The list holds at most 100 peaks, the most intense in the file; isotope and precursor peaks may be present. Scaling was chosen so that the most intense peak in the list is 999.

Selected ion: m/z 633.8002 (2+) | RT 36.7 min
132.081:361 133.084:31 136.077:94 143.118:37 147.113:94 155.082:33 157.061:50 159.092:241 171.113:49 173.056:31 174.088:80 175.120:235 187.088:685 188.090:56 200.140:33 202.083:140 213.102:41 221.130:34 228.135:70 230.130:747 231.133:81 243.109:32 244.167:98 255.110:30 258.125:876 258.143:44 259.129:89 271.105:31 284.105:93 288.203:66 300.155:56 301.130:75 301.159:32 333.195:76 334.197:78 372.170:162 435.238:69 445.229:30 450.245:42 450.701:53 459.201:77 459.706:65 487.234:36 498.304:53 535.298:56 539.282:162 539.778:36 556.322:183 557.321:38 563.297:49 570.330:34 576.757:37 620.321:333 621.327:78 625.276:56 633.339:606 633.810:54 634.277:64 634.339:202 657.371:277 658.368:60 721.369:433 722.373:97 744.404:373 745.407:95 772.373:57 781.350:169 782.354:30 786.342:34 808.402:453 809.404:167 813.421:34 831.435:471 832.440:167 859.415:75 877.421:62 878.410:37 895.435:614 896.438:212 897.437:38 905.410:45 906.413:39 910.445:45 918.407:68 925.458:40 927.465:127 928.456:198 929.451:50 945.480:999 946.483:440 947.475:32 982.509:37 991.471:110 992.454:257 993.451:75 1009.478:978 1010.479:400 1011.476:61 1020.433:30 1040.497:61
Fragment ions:
| m/z | ion |
|---|---|
| 175.12 | y_1+ +R |
| 288.20 | y_2+ +L |
| 435.24 | y_3+ +M[Oxidation] |
| 563.30 | y_4+ +Q |
| 620.32 | y_5+ +G |
| 721.37 | y_6+ +T |
| 808.40 | y_7+ +S |
| 895.44 | y_8+ +S |
| 1009.48 | y_9+ +N |
| 258.13 | b_2+ +AW |
| 372.17 | b_3+ +N |
| 459.20 | b_4+ +S |
| 556.32 | y_5-CH4SO+ |
| 657.37 | y_6-CH4SO+ |
| 744.40 | y_7-CH4SO+ |
| 831.44 | y_8-CH4SO+ |
| 877.42 | y_8-H2O+ |
| 878.41 | y_8-NH3+ |
| 945.48 | y_9-CH4SO+ |
| 991.47 | y_9-H2O+ |
| 992.45 | y_9-NH3+ |
| 230.13 | a_2+ |
| 174.09 | internal NS-CO |
| 202.08 | internal NS |
| 301.13 | internal WN |
| 159.09 | immonium W |
| 231.13 | a_2+ iso1 |
| 259.13 | b_2+ iso1 |
| 557.32 | y_5-CH4SO+ iso1 |
| 621.33 | y_5+ iso1 |
| 722.37 | y_6+ iso1 |
| 745.41 | y_7-CH4SO+ iso1 |
| 809.40 | y_7+ iso1 |
| 832.44 | y_8-CH4SO+ iso1 |
| 896.44 | y_8+ iso1 |
| 897.44 | y_8+ iso2 |
| 946.48 | y_9-CH4SO+ iso1 |
| 993.45 | y_9-NH3+ iso1 |
| 1010.48 | y_9+ iso1 |
| 1011.48 | y_9+ iso2 |
Candidate sequences:
1. AWNSSTGQM[Oxidation]LR | 0.99
PTMs: oxidation on M9
Molecular formula: C52H83N17O18S
Mass error: +2.8 ppm
Share of listed intensity explained: 67%
Observed mass: 1265.586 Da

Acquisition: Proteins were proteolysed with trypsin. For these measurements the instrument was Orbitrap Fusion and fragmentation was done by HCD.